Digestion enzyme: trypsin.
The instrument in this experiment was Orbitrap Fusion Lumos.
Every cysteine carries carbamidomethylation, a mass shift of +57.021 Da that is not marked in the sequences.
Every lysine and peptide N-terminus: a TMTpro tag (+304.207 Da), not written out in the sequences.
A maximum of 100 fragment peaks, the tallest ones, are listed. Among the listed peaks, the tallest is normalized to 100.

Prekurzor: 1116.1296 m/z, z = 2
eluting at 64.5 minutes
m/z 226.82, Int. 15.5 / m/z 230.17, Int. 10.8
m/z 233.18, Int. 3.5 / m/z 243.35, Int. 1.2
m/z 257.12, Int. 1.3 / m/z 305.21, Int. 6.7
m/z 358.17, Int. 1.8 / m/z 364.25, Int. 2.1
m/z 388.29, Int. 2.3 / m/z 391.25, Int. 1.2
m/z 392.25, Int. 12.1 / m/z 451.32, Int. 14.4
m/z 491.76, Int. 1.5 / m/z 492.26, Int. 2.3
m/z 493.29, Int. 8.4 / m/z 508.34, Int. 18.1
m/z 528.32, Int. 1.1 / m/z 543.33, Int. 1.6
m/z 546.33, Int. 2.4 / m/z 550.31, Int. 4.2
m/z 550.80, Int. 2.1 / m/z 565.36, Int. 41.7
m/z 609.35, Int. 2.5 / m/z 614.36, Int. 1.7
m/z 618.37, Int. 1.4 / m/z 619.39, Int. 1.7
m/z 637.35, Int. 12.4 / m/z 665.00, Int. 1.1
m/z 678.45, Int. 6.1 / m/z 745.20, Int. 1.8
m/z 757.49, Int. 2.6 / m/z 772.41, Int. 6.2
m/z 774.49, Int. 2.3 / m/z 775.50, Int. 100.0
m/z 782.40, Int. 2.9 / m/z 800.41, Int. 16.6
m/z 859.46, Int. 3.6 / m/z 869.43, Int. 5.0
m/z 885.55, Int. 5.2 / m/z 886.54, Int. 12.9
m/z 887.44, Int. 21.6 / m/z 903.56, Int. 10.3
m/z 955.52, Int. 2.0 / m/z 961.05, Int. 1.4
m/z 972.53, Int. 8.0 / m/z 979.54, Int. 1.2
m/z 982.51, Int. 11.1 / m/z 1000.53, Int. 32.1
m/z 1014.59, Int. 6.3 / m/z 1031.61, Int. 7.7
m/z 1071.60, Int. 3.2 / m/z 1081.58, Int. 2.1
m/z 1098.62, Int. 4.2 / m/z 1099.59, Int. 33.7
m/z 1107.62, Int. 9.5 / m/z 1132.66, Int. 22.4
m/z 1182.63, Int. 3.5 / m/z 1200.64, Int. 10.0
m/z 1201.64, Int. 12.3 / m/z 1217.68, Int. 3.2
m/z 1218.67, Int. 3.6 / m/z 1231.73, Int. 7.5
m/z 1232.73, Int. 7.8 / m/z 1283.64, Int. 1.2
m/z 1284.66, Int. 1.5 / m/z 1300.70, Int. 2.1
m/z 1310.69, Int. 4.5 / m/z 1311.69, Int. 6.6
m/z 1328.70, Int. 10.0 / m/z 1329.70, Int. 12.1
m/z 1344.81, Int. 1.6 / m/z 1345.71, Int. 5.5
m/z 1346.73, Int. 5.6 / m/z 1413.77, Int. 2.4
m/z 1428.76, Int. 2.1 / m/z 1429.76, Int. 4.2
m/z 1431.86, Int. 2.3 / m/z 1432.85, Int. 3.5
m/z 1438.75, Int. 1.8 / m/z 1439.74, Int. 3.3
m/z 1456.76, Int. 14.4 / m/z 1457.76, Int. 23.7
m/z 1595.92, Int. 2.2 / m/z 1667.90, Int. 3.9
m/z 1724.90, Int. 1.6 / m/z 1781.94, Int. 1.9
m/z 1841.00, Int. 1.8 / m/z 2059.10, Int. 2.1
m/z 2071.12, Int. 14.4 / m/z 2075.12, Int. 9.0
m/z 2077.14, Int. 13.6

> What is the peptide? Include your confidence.
STGSYSLVTQQPLGGK
ID confidence: firm, 99%

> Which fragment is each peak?
y1: 451.32
y2: 508.34
y3: 565.36
y4: 678.45
y5: 775.50
y6: 903.56
y7: 1031.61
y8: 1132.66
y9: 1231.73
y10: 1344.81
b1: 392.25
b2: 493.29
b3: 550.31
b4: 637.35
b5: 800.41
b6: 887.44
b7: 1000.53
b8: 1099.59
b9: 1200.64
b10: 1328.70
b11: 1456.76
y6-NH3: 886.54
y7-NH3: 1014.59
b5-H2O: 782.40
b6-H2O: 869.43
b7-H2O: 982.51
b8-H2O: 1081.58
b9-H2O: 1182.63
b10-H2O: 1310.69
b11-H2O: 1438.75
b11-NH3: 1439.74
a1: 364.25
a4: 609.35
a5: 772.41
a7: 972.53
a8: 1071.60
a10: 1300.70
a11: 1428.76
parent-NH3²⁺: 1107.62
internal QQ: 257.12
internal TQQ: 358.17
whole tag: 305.21
b9+i: 1201.64
y9+i: 1232.73
b10-H2O+i: 1311.69
b10+i: 1329.70
b11+i: 1457.76

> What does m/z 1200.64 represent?
Identity of m/z 1200.64: b9 - the first 9 residues (STGSYSLVT), charge 1+.

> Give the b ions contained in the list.
b1, b2, b3, b4, b5, b6, b7, b8, b9, b10 and b11.

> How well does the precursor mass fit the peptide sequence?
By calculation the m/z is 1116.1300, which means an error of -0.4 ppm.